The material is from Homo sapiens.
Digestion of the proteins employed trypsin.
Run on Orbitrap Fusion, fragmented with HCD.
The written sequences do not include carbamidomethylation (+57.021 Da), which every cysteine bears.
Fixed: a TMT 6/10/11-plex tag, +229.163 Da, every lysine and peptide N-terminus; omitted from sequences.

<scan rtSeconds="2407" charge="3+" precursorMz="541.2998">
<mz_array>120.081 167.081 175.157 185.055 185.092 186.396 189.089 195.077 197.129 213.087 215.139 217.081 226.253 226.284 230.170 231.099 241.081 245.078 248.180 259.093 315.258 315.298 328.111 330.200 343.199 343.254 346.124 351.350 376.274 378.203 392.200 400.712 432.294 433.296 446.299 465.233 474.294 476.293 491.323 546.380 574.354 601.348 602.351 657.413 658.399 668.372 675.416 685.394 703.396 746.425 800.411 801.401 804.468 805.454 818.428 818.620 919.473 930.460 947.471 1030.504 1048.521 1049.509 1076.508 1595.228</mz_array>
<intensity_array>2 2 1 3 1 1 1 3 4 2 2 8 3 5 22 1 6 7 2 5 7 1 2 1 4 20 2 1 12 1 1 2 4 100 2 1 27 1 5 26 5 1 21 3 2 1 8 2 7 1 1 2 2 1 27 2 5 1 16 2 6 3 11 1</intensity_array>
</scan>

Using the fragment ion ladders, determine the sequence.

In neutral form, the 3+ precursor at m/z 541.2998 has a mass of 1620.878 Da.

Reading from the C-terminal end, the y series starts at water plus a proton (19.018):
y1 376.274: +357.256 = K(+229.16)
y2 433.296: +57.022 = G
y3 546.380: +113.084 = L/I
y4 675.416: +129.036 = E
y5 804.468: +129.052 = E
MH+ exceeds the last y ion by 817.42, corresponding to a stretch that the mass alone does not identify

Here is the b series, read from the N-terminus and starting from a proton (1.007):
b1 343.254: +342.247 = L/I with the terminal +229.16
b2 474.294: +131.040 = M
b3 602.351: +128.057 = Q
b4 703.396: +101.045 = T
b5 818.428: +115.032 = D
b6 947.471: +129.043 = E
b7 1076.508: +129.037 = E
(MH+ - H2O) less the final b ion: 527.37 = a stretch that the mass alone does not identify

Matched to IMQTDEEIGK, 1620.880 Da calc. These steps cannot tell L from I.

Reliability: confident, 99%
Explained peaks: {"433.30": "y2", "474.29": "b2", "818.43": "b5", "546.38": "y3", "230.17": "intact tag", "602.35": "b3", "343.25": "b1", "947.47": "b6", "376.27": "y1", "1076.51": "b7", "675.42": "y4", "217.08": "int(TD)", "703.40": "b4", "315.26": "a1", "245.08": "int(DE)", "241.08": "int(EE-H2O)", "1048.52": "a7", "919.47": "a6", "574.35": "a3", "259.09": "int(EE)", "657.41": "y4-H2O", "801.40": "b5-NH3", "446.30": "a2", "328.11": "int(TDE-H2O)", "346.12": "int(TDE)", "685.39": "b4-H2O", "804.47": "y5", "658.40": "y4-NH3", "800.41": "b5-H2O", "231.10": "int(EE-CO)"}